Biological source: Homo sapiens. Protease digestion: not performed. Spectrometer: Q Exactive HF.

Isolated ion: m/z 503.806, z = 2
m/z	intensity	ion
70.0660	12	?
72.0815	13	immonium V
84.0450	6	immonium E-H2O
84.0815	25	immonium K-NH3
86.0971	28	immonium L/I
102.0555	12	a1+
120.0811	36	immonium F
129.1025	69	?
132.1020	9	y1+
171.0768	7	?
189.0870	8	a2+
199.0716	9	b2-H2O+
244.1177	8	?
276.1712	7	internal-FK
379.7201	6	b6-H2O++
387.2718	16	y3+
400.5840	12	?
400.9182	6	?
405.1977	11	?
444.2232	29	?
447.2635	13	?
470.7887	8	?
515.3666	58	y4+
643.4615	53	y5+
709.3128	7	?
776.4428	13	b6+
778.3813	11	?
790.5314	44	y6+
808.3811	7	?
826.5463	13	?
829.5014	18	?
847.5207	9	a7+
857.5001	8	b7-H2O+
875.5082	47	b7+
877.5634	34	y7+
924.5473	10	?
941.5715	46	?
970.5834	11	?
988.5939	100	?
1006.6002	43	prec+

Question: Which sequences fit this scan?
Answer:
  ESFKKRVI, probability 0.99

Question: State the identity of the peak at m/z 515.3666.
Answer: It is y4+ at m/z 515.3666: the last 4 residues (KRVI), charge 1+.

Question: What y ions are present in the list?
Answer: y1, y3, y4, y5, y6 and y7.